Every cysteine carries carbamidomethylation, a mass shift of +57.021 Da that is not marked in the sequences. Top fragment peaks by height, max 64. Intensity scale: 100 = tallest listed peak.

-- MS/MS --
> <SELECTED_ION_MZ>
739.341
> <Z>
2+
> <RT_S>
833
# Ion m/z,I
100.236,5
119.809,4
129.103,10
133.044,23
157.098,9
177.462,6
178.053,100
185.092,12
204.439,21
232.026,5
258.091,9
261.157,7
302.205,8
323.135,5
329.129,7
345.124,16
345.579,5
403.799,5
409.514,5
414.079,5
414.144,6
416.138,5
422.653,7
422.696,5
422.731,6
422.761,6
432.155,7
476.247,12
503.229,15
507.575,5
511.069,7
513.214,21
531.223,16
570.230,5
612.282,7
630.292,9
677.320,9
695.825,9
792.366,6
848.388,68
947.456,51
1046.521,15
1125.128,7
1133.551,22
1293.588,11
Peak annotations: 129.103: y1-H2O; 133.044: immonium C(cam); 157.098: a2; 185.092: b2; 258.091: internal-PC; 261.157: y2; 345.124: b3; 414.144: b4-H2O; 432.155: b4; 476.247: y4; 503.229: a5; 513.214: b5-H2O; 531.223: b5; 612.282: b6-H2O; 630.292: b6; 677.320: y6; 695.825: y13^2; 848.388: y8; 947.456: y9; 1046.521: y10; 1133.551: y11; 1293.588: y12
Candidates, best first:
- SPCSVVGNSNSQNK	0.99
Mods: only the fixed ones
Chemical formula: C57H96N20O24S
Cleavages seen: 9 of 13
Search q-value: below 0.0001
Residues whose order the peaks leave open: G7-N8, S9-N10, S11-Q12, N13-K14

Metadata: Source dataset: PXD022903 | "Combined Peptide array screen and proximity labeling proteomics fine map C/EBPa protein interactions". Organism of origin: Homo sapiens. The sample: strain: NB4; material: cells; extract: neutravidin pulldown of biotinylated proteins; method: BioID, label-free DDA, Q Exactive HF-X. Peptides were generated by digestion with trypsin. Precursors were fragmented using HCD.